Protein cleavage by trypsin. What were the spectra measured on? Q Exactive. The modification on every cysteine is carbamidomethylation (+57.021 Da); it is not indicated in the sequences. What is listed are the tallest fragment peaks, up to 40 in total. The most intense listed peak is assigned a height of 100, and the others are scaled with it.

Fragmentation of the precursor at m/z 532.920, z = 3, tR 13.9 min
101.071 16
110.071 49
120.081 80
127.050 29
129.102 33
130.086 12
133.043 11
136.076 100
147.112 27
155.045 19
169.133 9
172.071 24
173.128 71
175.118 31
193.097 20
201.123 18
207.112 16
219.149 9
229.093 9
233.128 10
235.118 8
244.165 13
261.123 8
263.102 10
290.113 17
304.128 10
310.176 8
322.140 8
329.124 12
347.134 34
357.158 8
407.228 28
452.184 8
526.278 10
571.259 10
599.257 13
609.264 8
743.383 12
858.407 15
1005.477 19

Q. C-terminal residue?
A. The residue is lysine (K).

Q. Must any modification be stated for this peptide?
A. No modification to report.

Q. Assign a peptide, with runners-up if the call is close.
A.
1) GNGYTVFDAQHPYK 99%

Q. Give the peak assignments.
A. 147.11: y1, 310.18: y2, 407.23: y3, 743.38: y6, 858.41: y7, 1005.48: y8, 172.07: b2, 229.09: b3, 129.10: y1-H2O, 130.09: y1-NH3, 526.28: y4-H2O, 155.05: b2-NH3, 173.13: internal TV-CO, 201.12: internal TV, 233.13: internal PY-CO, 235.12: internal HP, 261.12: internal PY, 263.10: internal FD, 304.13: internal GYT-H2O, 322.14: internal GYT, 101.07: imm Q, 110.07: imm H, 120.08: imm F, 136.08: imm Y

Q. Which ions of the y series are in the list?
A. y1, y2, y3, y6, y7 and y8.

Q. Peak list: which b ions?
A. b2 and b3.

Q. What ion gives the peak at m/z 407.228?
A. Ion: y3. m/z: 407.228. Corresponds to the last 3 residues (PYK), charge 1+.